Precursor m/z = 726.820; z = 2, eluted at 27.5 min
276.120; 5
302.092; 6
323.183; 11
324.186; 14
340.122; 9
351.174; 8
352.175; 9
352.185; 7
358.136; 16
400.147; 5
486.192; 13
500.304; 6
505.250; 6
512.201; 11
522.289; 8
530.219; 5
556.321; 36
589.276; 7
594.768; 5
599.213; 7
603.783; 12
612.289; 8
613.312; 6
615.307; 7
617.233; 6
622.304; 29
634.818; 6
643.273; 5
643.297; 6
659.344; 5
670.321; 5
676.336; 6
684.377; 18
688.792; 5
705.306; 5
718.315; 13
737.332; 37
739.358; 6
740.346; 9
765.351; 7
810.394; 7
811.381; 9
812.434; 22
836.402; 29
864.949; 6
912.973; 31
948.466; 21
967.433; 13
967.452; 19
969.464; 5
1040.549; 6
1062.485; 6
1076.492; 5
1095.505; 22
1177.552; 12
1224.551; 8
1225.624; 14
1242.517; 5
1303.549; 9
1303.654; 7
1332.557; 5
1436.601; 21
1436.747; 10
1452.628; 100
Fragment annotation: y4 (622.30), y5 +D (737.33), y6 +V (836.40), y7 +M (967.45), y8 +Q (1095.51), y9 2+ +Q (612.29), b3 +NDQ (358.14), b4 +Q (486.19), b5 +M (617.23), b3-H2O (340.12), b5-H2O (599.21), prec-NH3 2+ (718.32), prec (1452.63)
Candidates, best first:
* NDQQMVDFYHR - 99%
PTMs: none
Elemental formula: C62H89N19O20S
Backbone bonds with an ion: 6 of 10
Organism: Caulobacter vibrioides
Precursor neutral mass: 1451.625 Da
Stretches of unproven order: N1-D2, F8-R11
Probably mixed in: AAAHPVEPVKIDHAAYAC[Carbamidomethyl]VR (3+), giving b4 (351.17), y4 (505.25), b7 (676.34), y6 (739.36), y7 (810.39), y11 (1303.65)

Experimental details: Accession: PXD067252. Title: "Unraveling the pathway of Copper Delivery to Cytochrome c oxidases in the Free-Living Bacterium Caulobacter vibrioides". Organism of origin: Caulobacter vibrioides NA1000. The sample: strain: NA1000; material: whole cells. Digest: trypsin. Instrument = timsTOF Pro.